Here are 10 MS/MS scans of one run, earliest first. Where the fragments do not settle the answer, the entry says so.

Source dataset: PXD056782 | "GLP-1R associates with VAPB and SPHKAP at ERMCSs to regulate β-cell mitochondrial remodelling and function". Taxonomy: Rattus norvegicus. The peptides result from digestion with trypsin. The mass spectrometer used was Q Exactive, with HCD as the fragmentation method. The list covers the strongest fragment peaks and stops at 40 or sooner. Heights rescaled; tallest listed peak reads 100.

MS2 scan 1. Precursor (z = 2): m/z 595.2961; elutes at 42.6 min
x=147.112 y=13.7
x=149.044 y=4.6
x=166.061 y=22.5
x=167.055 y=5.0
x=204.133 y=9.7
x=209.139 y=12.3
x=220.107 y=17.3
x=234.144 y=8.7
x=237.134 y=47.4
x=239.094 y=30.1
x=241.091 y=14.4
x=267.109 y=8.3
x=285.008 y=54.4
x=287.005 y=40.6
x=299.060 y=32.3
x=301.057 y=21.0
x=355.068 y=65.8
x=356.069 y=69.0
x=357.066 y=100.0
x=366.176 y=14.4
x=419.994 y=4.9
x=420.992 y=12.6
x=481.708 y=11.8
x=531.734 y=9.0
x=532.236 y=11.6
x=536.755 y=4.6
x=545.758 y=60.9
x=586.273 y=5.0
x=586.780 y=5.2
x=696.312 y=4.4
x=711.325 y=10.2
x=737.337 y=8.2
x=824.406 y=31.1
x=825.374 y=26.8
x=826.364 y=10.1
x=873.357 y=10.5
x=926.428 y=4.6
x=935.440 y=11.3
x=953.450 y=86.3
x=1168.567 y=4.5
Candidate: VHELNEEIGK and a sodium ion in place of a proton (+21.982 Da), position not fixed by the fragments
Estimated confidence: 0.90
Runners-up: -
Peaks accounted for: 147.112 = y1; 204.133 = y2; 209.139 = a2; 237.134 = b2; 366.176 = b3; 536.755 = y9-H2O++; 545.758 = y9++; 586.780 = parent-NH3++; 711.325 = y6; 824.406 = y7; 935.440 = y8-H2O; 953.450 = y8

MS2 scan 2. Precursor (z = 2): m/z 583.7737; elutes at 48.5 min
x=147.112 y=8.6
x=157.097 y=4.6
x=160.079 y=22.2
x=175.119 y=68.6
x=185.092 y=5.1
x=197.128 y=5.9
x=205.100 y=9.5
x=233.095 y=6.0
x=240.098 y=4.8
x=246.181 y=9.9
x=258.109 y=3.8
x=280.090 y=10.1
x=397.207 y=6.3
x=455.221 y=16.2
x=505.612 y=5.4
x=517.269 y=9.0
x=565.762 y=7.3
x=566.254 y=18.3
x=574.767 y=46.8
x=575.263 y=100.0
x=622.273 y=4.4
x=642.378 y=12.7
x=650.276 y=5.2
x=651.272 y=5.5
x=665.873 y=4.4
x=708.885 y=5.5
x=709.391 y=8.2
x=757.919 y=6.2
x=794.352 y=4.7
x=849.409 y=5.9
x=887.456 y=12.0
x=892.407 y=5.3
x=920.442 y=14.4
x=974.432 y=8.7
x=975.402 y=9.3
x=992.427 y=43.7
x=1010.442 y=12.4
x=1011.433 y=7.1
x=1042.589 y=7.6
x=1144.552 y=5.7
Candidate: unassigned

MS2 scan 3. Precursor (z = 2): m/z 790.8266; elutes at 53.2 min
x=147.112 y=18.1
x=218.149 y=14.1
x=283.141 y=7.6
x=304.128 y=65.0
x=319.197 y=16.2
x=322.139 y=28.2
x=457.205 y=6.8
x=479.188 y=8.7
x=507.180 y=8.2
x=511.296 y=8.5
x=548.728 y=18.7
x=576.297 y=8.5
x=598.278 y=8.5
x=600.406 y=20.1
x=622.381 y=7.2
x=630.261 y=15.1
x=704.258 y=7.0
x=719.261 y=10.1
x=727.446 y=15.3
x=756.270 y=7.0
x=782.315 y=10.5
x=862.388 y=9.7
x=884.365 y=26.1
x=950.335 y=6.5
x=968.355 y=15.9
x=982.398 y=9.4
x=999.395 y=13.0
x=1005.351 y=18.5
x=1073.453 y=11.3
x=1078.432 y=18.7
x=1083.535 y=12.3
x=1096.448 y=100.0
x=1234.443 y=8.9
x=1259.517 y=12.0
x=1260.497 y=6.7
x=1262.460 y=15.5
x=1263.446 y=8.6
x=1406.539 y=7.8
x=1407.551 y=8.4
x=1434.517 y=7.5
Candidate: SSFYPDGGGDQETAK and a sodium ion in place of a proton (+21.982 Da), position not fixed by the fragments
Estimated confidence: 0.90
Runners-up: -
Peaks accounted for: 147.112 = y1; 218.149 = y2; 304.128 = b3-H2O; 319.197 = y3; 322.139 = b3; 548.728 = y11++; 576.297 = y5; 630.261 = y12++; 719.261 = b6; 782.315 = parent-NH3++; 862.388 = y9; 999.395 = y10; 1005.351 = b10; 1078.432 = y11-H2O; 1096.448 = y11; 1259.517 = y12; 1262.460 = b12

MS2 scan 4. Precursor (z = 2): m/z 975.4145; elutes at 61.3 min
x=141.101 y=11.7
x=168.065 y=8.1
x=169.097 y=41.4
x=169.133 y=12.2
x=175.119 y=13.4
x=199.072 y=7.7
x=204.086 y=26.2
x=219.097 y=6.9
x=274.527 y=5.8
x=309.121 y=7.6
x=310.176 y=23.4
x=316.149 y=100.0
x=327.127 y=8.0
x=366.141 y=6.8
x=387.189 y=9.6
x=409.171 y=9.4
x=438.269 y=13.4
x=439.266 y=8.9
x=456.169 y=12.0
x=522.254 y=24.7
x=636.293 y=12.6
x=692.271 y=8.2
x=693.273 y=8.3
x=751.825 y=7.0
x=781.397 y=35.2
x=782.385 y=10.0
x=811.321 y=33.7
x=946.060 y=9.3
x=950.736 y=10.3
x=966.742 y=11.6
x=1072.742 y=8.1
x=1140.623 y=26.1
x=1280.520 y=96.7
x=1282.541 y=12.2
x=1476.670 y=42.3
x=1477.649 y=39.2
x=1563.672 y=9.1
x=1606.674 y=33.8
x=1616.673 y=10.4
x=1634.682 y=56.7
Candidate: EAGSEPVPEQESTEAAPAE with a sodium ion in place of a proton (+21.982 Da) (unlocalised)
Estimated confidence: 0.40
Runners-up: other, 0.60
Peaks accounted for: 141.101 = internal-AP-CO; 169.097 = internal-AP; 219.097 = y2; 316.149 = y3; 327.127 = b4-H2O; 387.189 = y4; 456.169 = b5-H2O; 1280.520 = y12; 1476.670 = y14; 1563.672 = b15; 1616.673 = b16-H2O; 1634.682 = b16

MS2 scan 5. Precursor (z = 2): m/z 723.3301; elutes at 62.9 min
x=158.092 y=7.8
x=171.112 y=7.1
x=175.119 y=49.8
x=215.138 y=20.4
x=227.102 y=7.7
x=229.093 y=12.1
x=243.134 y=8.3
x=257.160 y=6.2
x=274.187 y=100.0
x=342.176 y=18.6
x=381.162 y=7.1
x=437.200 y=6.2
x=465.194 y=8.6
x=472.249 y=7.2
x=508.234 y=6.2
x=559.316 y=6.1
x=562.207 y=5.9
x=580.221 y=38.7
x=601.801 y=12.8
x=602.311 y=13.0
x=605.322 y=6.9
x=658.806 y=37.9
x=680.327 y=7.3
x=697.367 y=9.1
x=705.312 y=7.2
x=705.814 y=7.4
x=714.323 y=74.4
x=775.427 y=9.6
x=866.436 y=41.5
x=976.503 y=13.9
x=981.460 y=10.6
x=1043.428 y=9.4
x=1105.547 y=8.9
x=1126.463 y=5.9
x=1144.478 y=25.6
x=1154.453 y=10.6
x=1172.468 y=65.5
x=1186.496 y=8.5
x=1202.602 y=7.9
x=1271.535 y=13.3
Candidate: ELAEDGYSGVEVR and a sodium ion in place of a proton (+21.982 Da), position not fixed by the fragments
Estimated confidence: 0.90
Runners-up: -
Peaks accounted for: 158.092 = y1-NH3; 175.119 = y1; 215.138 = a2; 243.134 = b2; 257.160 = y2-NH3; 274.187 = y2; 437.200 = a4; 465.194 = b4; 559.316 = y5; 562.207 = b5-H2O; 580.221 = b5; 658.806 = y12++; 714.323 = parent-H2O++; 866.436 = y8; 981.460 = y9; 1043.428 = b10; 1144.478 = a11; 1154.453 = b11-H2O; 1172.468 = b11; 1186.496 = y11-NH3; 1271.535 = b12

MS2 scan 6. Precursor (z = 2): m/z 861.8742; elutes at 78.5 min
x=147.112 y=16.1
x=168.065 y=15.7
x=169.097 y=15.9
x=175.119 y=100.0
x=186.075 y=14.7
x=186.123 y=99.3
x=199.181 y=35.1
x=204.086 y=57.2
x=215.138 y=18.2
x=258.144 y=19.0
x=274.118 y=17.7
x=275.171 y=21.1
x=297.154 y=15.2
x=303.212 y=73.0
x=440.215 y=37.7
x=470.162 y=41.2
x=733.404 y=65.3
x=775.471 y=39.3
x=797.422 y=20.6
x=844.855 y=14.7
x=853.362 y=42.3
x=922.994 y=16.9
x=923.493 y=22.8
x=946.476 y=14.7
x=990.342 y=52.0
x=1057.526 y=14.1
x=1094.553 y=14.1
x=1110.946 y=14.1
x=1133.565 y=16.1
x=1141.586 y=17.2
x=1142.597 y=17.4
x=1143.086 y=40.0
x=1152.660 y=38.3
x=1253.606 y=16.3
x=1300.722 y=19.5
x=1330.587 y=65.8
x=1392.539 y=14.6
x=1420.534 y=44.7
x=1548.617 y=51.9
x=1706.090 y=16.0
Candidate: no reliable match

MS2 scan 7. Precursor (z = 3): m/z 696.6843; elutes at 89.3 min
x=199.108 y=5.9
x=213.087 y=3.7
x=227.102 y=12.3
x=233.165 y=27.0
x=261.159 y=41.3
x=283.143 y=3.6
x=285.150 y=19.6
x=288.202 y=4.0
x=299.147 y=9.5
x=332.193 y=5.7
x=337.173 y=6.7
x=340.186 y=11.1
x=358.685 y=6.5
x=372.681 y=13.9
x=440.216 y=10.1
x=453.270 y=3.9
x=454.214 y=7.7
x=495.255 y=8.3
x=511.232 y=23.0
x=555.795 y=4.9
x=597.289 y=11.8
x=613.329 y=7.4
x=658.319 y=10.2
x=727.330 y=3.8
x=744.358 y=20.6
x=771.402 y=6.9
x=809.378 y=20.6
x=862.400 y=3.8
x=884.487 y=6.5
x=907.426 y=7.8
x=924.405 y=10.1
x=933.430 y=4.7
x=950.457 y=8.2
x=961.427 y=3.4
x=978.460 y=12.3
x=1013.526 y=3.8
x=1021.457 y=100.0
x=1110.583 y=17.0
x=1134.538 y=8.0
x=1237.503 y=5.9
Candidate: [Carbamyl]-RHPYFYAPELLYYANK
Estimated confidence: 0.85
Runners-up: other, 0.15
Mods: carbamylation on the N-terminus
Calculated mass: 2087.0265 Da
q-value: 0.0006
Residues whose order the peaks leave open: R1-H2, P3-Y4, N15-K16
Peaks accounted for: 199.108 = internal-PE-CO; 227.102 = internal-PE; 261.159 = y2; 299.147 = b4++; 332.193 = y3; 337.173 = b2; 340.186 = internal-PEL; 372.681 = b5++; 440.216 = internal-LYY; 453.270 = internal-PELL; 454.214 = b6++; 495.255 = y4; 555.795 = y9++; 597.289 = b4; 658.319 = y5; 727.330 = b5-NH3; 744.358 = b5; 771.402 = y6; 884.487 = y7; 907.426 = b6; 950.457 = a7; 961.427 = b7-NH3; 978.460 = b7; 1013.526 = y8; 1110.583 = y9

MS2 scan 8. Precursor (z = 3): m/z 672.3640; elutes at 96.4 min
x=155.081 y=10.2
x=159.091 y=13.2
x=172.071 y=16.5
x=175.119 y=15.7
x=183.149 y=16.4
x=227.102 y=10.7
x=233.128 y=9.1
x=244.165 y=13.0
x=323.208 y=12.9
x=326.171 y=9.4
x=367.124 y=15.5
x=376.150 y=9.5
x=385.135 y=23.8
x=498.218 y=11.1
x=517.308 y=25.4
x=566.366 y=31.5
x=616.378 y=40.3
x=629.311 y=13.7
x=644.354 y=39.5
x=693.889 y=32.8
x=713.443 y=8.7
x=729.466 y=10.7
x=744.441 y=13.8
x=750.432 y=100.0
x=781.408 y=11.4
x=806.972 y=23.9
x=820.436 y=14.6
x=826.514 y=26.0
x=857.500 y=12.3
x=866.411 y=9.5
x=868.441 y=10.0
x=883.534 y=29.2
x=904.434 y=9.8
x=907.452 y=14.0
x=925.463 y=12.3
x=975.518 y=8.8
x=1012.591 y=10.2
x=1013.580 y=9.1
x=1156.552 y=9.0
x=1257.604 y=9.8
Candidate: no reliable match

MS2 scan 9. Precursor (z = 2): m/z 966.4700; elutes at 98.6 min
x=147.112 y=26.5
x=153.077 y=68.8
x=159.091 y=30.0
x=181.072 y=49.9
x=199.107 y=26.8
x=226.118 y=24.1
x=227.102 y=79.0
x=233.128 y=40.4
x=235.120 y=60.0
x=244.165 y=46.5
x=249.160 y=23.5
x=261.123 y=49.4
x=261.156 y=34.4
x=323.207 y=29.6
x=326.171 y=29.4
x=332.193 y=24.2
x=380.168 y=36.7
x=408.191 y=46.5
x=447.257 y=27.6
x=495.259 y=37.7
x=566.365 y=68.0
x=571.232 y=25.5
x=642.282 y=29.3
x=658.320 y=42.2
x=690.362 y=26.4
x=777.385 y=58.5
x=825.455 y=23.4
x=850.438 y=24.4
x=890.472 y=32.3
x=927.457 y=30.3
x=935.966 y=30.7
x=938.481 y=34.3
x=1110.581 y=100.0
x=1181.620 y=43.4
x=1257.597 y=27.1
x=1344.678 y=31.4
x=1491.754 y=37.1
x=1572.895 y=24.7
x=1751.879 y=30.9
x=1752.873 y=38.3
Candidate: [Carbamyl]-HPYFYAPELLYYANK
Estimated confidence: 0.90
Runners-up: -
Mods: carbamylation on the N-terminus
Calculated mass: 1930.9254 Da
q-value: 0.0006
Residues whose order the peaks leave open: P2-Y3, P7-L10
Peaks accounted for: 147.112 = y1; 153.077 = a1; 181.072 = b1; 261.156 = y2; 332.193 = y3; 408.191 = internal-PYF; 495.259 = y4; 658.320 = y5; 1110.581 = y9; 1181.620 = y10; 1344.678 = y11; 1491.754 = y12; 1751.879 = y14; 1752.873 = y14 isotope

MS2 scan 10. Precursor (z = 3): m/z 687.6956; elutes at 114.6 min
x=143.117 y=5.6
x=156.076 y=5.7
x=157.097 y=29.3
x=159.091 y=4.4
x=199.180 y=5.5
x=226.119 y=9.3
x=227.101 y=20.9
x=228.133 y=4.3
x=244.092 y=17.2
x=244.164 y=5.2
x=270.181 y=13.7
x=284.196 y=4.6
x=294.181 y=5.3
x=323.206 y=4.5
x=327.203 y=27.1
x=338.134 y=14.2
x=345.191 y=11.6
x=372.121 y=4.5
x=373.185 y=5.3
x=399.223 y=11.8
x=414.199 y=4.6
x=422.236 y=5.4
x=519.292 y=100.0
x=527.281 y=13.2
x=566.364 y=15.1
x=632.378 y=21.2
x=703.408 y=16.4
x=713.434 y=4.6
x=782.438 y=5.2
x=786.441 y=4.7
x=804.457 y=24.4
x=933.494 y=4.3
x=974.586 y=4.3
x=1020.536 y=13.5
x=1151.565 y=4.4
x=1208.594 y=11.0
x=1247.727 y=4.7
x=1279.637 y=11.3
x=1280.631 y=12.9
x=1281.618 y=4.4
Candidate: [Carbamyl]-IIGLDQVAGMSETALPGAFK
Estimated confidence: 0.90
Runners-up: -
Mods: carbamylation on the N-terminus
Calculated mass: 2060.0612 Da
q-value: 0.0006
Residues whose order the peaks leave open: L4-V7, G17-A18, F19-K20
Peaks accounted for: 157.097 = b1; 226.119 = internal-PGA; 228.133 = internal-QV; 244.092 = internal-DQ; 270.181 = b2; 284.196 = internal-IGL; 294.181 = y2; 327.203 = b3; 373.185 = internal-PGAF; 399.223 = internal-IGLD; 414.199 = internal-GLDQ; 422.236 = y4; 519.292 = y5; 632.378 = y6; 703.408 = y7; 782.438 = b7; 786.441 = y8-H2O; 804.457 = y8; 933.494 = y9; 1020.536 = y10; 1151.565 = y11; 1208.594 = y12; 1279.637 = y13; 1280.631 = y13 isotope